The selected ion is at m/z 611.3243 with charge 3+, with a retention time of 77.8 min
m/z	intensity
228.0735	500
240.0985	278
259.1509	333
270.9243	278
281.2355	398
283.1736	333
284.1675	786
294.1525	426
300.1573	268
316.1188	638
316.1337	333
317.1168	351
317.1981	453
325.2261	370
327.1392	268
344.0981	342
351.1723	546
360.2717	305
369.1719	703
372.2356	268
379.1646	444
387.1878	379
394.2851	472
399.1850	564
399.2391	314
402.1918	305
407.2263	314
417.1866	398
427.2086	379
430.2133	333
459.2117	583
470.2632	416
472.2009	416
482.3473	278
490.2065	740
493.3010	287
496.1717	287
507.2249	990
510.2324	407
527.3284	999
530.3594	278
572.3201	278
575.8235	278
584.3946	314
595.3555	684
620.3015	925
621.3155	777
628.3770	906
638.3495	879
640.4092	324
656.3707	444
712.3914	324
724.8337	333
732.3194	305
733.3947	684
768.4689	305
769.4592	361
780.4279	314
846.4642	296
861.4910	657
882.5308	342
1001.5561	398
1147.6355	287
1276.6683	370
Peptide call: DINTIEDAVKLLQECK (confidence 0.90)
Mods: none
Calculated monoisotopic mass: 1830.9397 Da
Error: +6.2 ppm
Matched intensity: 13%
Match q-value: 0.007
Source protein: NAD-dependent protein deacetylase sirtuin-1 (SIRT1, Q96EB6)
Protein positions: 239-254
Organism: Homo sapiens
Order not shown by the fragments: D1-V9, E14-K16
Peak identities:
| m/z | ion |
|---|---|
| 379.1646 | y3 |
| 507.2249 | y4 |
| 620.3015 | y5 |
| 733.3947 | y6 |
| 861.4910 | y7 |

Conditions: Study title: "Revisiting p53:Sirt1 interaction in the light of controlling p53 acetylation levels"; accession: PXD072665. Source species: Homo sapiens. Conditions of this sample: material: recombinant Sirt1; treatment: DSBU cross-linking; extract: AspN and trypsin digest. Proteolysis: trypsin.